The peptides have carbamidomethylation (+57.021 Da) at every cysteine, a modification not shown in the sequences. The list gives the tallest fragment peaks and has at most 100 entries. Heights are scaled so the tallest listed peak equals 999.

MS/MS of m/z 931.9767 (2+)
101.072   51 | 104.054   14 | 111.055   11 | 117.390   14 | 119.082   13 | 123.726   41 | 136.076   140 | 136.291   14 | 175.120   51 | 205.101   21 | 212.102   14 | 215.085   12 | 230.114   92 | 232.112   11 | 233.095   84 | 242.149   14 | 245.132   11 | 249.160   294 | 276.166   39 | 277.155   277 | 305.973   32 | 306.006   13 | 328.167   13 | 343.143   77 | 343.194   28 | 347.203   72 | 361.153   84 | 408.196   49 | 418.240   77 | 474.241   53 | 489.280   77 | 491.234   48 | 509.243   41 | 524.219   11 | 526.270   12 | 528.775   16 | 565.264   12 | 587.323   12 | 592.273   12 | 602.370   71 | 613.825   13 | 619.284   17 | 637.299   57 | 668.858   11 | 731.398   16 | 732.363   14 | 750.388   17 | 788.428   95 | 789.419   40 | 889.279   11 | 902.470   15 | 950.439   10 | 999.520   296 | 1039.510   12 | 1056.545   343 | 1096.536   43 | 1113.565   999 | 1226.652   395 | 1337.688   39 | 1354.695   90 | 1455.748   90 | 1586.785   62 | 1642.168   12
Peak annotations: Imm-Q at 101.072, Imm-M at 104.054, Imm-Y at 136.076, y1 at 175.120, int(MT-CO) at 205.101, int(PN) at 212.102, int(MT-H2O) at 215.085, int(TQ) at 230.114, int(MT) at 233.095, int(QL) at 242.149, int(IM) at 245.132, a2 at 249.160, y2 at 276.166, b2 at 277.155, int(MTQ-H2O) at 343.143, y3 at 347.203, int(MTQ) at 361.153, b3 at 408.196, y4 at 418.240, int(IMTQ) at 474.241, y5 at 489.280, b4-H2O at 491.234, b4 at 509.243, y11^2+ at 528.775, y6 at 602.370, y13^2+ at 613.825, b5-H2O at 619.284, b5 at 637.299, y14-H2O^2+ at 668.858, y7 at 731.398, b6-H2O at 732.363, b6 at 750.388, y8 at 788.428, y9 at 902.470, y10 at 999.520, y11-NH3 at 1039.510, y11 at 1056.545, y12-NH3 at 1096.536, y12 at 1113.565, y13 at 1226.652, y14-NH3 at 1337.688, y14 at 1354.695, y15 at 1455.748, y16 at 1586.785
Match: YIMTQLGGPNGELAAATR
Confidence: 99%
Mods: none
Elemental formula: C80H131N23O26S
Theoretical neutral mass: 1861.9356 Da
Bond coverage: 16 of 17
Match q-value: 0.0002
Source protein: Spore-coat protein, manganese catalase (cotCB, Q189E4)
Protein positions: 24-41
Species: Clostridioides difficile
Observed mass: 1861.939 Da
Residues the ladder does not order: Y1-I2

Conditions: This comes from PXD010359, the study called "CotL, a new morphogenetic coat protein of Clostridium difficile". Sample source (organism): Clostridioides difficile 630. Recorded for this sample: strain: 630; material: spores; extract: total spore proteins, urea 8 M. Enzymatic digestion was performed using trypsin. Precursors were fragmented using HCD; instrument: Q Exactive HF.